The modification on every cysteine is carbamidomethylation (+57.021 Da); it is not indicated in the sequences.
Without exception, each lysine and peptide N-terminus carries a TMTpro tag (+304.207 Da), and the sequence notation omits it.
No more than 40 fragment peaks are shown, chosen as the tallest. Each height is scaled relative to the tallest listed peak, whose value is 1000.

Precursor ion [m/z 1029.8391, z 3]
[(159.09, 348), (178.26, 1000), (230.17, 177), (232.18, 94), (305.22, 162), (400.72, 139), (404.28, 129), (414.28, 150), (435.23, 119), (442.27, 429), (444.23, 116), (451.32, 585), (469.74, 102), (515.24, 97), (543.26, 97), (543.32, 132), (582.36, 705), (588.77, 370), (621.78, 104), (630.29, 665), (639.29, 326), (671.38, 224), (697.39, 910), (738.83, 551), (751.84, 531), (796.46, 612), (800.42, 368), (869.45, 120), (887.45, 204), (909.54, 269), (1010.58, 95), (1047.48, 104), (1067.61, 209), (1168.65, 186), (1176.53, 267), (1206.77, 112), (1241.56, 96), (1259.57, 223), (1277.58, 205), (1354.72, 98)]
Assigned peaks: 451.32 (y(1)), 582.36 (y(2)), 697.39 (y(3)), 796.46 (y(4)), 909.54 (y(5)), 1010.58 (y(6)), 1067.61 (y(7)), 1168.65 (y(8)), 1354.72 (y(10)), 442.27 (b(1)), 543.32 (b(2)), 671.38 (b(3)), 800.42 (b(4)), 400.72 (b(4)²⁺), 887.45 (b(5)), 444.23 (b(5)²⁺), 1047.48 (b(6)), 1176.53 (b(7)), 588.77 (b(7)²⁺), 1277.58 (b(8)), 639.29 (b(8)²⁺), 869.45 (b(5)-H2O), 435.23 (b(5)-H2O²⁺), 515.24 (b(6)-H2O²⁺), 1259.57 (b(8)-H2O), 630.29 (b(8)-H2O²⁺), 751.84 (b(10)-H2O²⁺), 414.28 (a(1)), 159.09 (Imm-W), 305.22 (intact tag)
Rank 1: HTQESCETWGVNGETGTLVDMK - 99%
Mods: only the fixed ones; Formula: C118[13C]14H209N31[15N]4O45S2; Theoretical neutral mass: 3086.4934 Da; Matched intensity: 78%; Bonds covered: 17 of 21; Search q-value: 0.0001; Protein: T-complex protein 1 subunit gamma (Cct3, P80318); Protein positions: 470-491; Residues the ladder does not order: W9-N12, G13-E14

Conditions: The sample was taken from Mus musculus. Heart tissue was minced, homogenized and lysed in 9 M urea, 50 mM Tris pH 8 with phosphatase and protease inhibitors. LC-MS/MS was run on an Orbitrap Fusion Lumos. Sample details: material: heart. Digestion enzyme: trypsin. Fragmentation by HCD; spectra measured on Orbitrap Fusion Lumos.